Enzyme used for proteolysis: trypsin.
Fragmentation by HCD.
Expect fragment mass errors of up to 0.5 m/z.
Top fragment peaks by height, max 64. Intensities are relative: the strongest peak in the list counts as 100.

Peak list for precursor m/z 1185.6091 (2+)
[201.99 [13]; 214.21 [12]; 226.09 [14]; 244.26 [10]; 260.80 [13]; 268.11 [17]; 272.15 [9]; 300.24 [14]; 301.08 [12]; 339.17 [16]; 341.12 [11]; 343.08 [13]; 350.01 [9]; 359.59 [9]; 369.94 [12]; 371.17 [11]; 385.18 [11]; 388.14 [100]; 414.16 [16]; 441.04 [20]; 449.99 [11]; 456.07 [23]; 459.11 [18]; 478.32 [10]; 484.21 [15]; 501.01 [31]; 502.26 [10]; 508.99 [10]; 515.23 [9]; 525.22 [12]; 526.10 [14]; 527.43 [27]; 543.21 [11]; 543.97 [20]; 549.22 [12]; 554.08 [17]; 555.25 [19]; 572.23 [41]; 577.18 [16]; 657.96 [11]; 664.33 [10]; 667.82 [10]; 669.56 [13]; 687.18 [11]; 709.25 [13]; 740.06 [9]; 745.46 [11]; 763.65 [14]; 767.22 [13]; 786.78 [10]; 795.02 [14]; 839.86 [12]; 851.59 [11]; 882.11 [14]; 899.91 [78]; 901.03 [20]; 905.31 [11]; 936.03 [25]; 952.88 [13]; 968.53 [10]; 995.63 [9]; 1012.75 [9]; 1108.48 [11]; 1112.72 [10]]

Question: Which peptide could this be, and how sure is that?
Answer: SNWIAPLGPLVNSFEEQLAER
How sure: 0.99

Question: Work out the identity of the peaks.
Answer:
388.14 → b(3)+
899.91 → y(16)++
572.23 → b(5)+
501.01 → b(4)+
555.25 → b(5)-NH3+
554.08 → b(5)-H2O+
484.21 → b(4)-NH3+
795.02 → y(14)++
201.99 → b(2)+
369.94 → b(3)-H2O+
851.59 → y(15)++
1108.48 → y(9)+
745.46 → y(6)+

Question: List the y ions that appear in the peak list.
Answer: y6, y9, y14, y15 and y16.

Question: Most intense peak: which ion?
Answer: m/z: 388.14 | Ion: b(3)+ | Description: the first 3 residues (SNW), charge 1+